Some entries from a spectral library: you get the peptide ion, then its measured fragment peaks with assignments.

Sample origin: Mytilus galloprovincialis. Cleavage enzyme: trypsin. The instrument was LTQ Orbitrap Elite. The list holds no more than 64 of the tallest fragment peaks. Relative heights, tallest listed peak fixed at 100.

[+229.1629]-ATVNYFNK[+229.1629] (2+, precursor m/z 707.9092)
mz:102.055 ab:2.1
mz:104.053 ab:2.0
mz:120.081 ab:5.3 = F immonium
mz:132.142 ab:3.0
mz:136.076 ab:7.4 = Y immonium
mz:173.129 ab:2.3
mz:173.150 ab:3.7
mz:175.156 ab:2.2
mz:186.153 ab:6.4
mz:188.160 ab:8.2
mz:201.123 ab:2.2
mz:229.166 ab:2.9
mz:230.170 ab:100.0 = cleaved tag
mz:250.119 ab:2.3
mz:251.247 ab:68.0
mz:253.254 ab:73.2
mz:255.248 ab:82.7
mz:255.261 ab:79.8
mz:257.255 ab:79.1
mz:259.262 ab:75.6
mz:259.275 ab:68.5
mz:261.268 ab:80.1
mz:273.212 ab:12.0 = a1
mz:301.207 ab:20.6 = b1
mz:313.244 ab:3.8
mz:315.167 ab:2.8
mz:315.264 ab:2.3
mz:330.270 ab:2.1
mz:351.312 ab:4.3
mz:358.229 ab:3.3
mz:374.260 ab:8.3 = a2
mz:376.276 ab:10.9 = y1
mz:393.233 ab:4.3
mz:402.255 ab:24.7 = b2
mz:473.328 ab:18.0 = a3
mz:483.312 ab:1.8 = b3-H2O
mz:490.318 ab:9.6 = y2
mz:501.323 ab:12.5 = b3
mz:507.276 ab:7.8
mz:587.372 ab:8.0 = a4
mz:608.323 ab:4.7
mz:615.367 ab:26.0 = b4
mz:636.319 ab:8.2
mz:637.386 ab:11.1 = y3
mz:737.367 ab:3.6
mz:750.434 ab:12.2 = a5
mz:765.360 ab:11.1
mz:778.429 ab:8.3 = b5
mz:800.450 ab:5.9 = y4
mz:896.390 ab:1.9
mz:897.487 ab:3.7
mz:914.493 ab:5.3 = y5
mz:915.486 ab:2.2
mz:925.481 ab:2.1
mz:1013.553 ab:2.8 = y6
mz:1040.520 ab:2.7
mz:1057.541 ab:2.9
mz:1114.594 ab:3.6
mz:1256.661 ab:2.3
mz:1257.690 ab:5.3
mz:1258.662 ab:2.7
mz:1259.691 ab:8.3
mz:1261.669 ab:1.7
mz:1414.800 ab:4.7 = precursor
Confidence in the match: confident

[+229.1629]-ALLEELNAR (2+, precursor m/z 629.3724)
mz:102.055 ab:11.7 = E immonium
mz:110.071 ab:6.5
mz:112.087 ab:5.9 = R-NH3 immonium
mz:116.071 ab:4.4
mz:120.081 ab:12.0
mz:136.076 ab:7.4
mz:158.092 ab:20.7 = y1-NH3
mz:173.149 ab:5.7
mz:175.119 ab:55.2 = y1
mz:185.129 ab:4.7
mz:186.088 ab:4.3
mz:186.153 ab:9.7
mz:188.160 ab:5.4
mz:215.139 ab:5.1
mz:227.176 ab:8.1
mz:228.135 ab:6.5
mz:230.170 ab:73.6 = cleaved tag
mz:243.134 ab:5.8
mz:246.156 ab:11.2 = y2
mz:253.241 ab:86.0
mz:253.254 ab:80.1
mz:255.145 ab:9.2
mz:255.248 ab:100.0
mz:255.261 ab:72.5
mz:257.267 ab:43.7
mz:259.275 ab:50.6
mz:272.172 ab:48.0
mz:273.212 ab:15.7 = a1
mz:301.207 ab:37.9 = b1
mz:326.144 ab:5.1
mz:343.173 ab:14.8 = y3-NH3
mz:354.166 ab:5.7 = LEE-H2O internal
mz:356.219 ab:5.9 = LLE internal
mz:359.213 ab:9.2
mz:360.199 ab:4.8 = y3
mz:369.177 ab:5.3
mz:372.176 ab:7.8 = LEE internal
mz:376.275 ab:8.3
mz:386.296 ab:8.5 = a2
mz:414.292 ab:28.1 = b2
mz:430.251 ab:10.5
mz:457.251 ab:10.7
mz:473.282 ab:14.1 = y4
mz:485.259 ab:6.3 = LLEE internal
mz:527.375 ab:26.9 = b3
mz:543.332 ab:8.1
mz:602.322 ab:13.1 = y5
mz:655.413 ab:4.4
mz:656.417 ab:52.3 = b4
mz:731.366 ab:8.3 = y6
mz:757.464 ab:16.5 = a5
mz:785.461 ab:50.6 = b5
mz:826.783 ab:4.1
mz:844.452 ab:21.2 = y7
mz:898.544 ab:7.6 = b6
mz:957.532 ab:11.5 = y8
mz:1028.569 ab:9.4
mz:1083.585 ab:4.2
mz:1099.609 ab:19.0
mz:1101.604 ab:22.8
mz:1102.619 ab:71.4
mz:1143.546 ab:4.3
mz:1165.417 ab:4.8
mz:1257.740 ab:18.8 = precursor
Confidence in the match: confident